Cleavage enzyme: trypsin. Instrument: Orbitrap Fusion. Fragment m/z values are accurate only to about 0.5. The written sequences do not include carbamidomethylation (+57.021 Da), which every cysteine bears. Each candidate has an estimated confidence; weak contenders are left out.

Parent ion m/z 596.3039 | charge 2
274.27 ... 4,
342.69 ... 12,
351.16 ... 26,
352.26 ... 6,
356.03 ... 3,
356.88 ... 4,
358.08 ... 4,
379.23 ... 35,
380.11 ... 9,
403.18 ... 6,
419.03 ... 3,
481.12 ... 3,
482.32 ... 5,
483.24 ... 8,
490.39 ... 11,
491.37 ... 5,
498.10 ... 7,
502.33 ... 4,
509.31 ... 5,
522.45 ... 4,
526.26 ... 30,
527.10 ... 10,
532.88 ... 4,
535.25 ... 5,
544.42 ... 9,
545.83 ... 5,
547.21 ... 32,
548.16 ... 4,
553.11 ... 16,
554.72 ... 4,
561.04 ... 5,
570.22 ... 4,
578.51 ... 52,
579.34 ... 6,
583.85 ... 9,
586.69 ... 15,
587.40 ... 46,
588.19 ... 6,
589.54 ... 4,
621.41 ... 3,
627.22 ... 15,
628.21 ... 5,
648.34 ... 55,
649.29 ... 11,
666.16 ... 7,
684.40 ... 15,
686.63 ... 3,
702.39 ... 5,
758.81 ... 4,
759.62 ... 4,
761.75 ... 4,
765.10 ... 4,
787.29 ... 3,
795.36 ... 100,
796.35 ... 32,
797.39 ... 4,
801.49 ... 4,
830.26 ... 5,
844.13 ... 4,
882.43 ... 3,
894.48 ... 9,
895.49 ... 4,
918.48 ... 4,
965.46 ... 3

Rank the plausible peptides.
{"EPAVFTGSEVR": "99%"}

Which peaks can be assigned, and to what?
b4-H2O 379.23, b4-H2O 13C 380.11, y3 403.18, y4 490.39, y4 13C 491.37, b5-H2O 526.26, b5-H2O 13C 527.10, b5 544.42, y5 547.21, y5 13C 548.16, parent-H2O 2+ 587.40, b6-H2O 627.22, b6-H2O 13C 628.21, y6 648.34, y6 13C 649.29, b7-H2O 684.40, b7 702.39, y7 795.36, y7 13C 796.35, y8 894.48, y8 13C 895.49, b9 918.48, y9 965.46

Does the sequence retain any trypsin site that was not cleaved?
The peptide contains none.

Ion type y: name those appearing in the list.
y3, y4, y5, y6, y7, y8 and y9.

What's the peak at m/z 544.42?
The m/z 544.42 peak is b5, meaning the first 5 residues (EPAVF), charge 1+.

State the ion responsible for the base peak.
The peak at m/z 795.36 is y7: the last 7 residues (FTGSEVR), charge 1+.